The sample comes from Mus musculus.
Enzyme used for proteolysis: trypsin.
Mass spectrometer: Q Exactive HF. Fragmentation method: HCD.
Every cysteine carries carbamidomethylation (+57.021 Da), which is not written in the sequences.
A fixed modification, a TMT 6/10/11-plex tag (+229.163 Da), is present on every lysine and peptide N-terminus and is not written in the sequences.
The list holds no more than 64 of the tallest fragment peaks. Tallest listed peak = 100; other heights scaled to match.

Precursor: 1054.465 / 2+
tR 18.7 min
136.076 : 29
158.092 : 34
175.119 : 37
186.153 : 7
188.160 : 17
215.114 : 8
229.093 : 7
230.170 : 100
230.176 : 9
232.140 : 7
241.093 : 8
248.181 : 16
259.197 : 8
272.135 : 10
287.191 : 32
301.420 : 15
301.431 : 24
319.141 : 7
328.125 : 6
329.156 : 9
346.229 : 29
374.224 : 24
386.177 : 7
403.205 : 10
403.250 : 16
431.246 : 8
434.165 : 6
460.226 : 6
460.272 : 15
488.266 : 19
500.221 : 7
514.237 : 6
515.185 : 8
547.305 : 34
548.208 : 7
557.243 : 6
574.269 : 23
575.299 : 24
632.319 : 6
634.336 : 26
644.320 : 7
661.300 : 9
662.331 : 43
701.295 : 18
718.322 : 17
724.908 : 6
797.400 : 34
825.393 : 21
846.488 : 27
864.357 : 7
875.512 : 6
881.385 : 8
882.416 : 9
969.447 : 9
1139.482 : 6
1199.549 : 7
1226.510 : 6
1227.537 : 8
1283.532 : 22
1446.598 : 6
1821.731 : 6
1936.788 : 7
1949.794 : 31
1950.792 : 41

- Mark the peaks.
  175.119 [y1 +R], 232.140 [y2 +G], 403.205 [y5 +GGG], 460.226 [y6 +G], 574.269 [y8 +GG], 661.300 [y9 +S], 718.322 [y10 +G], 881.385 [y11 +Y], 1139.482 [y15], 1226.510 [y16 +S], 1283.532 [y17 +G], 1446.598 [y18 +Y], 1821.731 [y23], 287.191 [b1 +G], 374.224 [b2 +S], 431.246 [b3 +G], 488.266 [b4 +G], 575.299 [b5 +S], 662.331 [b6 +S], 825.393 [b7 +Y], 882.416 [b8 +G], 969.447 [b9 +S], 1227.537 [b13], 158.092 [y1-NH3], 215.114 [y2-NH3], 272.135 [y3-NH3], 329.156 [y4-NH3], 386.177 [y5-NH3], 500.221 [y7-NH3], 557.243 [y8-NH3], 701.295 [y10-NH3], 864.357 [y11-NH3], 644.320 [b6-H2O], 259.197 [a1], 346.229 [a2], 403.250 [a3], 460.272 [a4], 547.305 [a5], 634.336 [a6], 797.400 [a7], 1199.549 [a13], 229.093 [int(GGGG)], 136.076 [Y immonium], 230.170 [cleaved tag]

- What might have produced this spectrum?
  GSGGSSYGSGGGSYGSGGGGGGGR (confident, 99%)

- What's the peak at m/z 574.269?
  m/z 574.269 corresponds to y8, i.e. the last 8 residues (GGGGGGGR), charge 1+.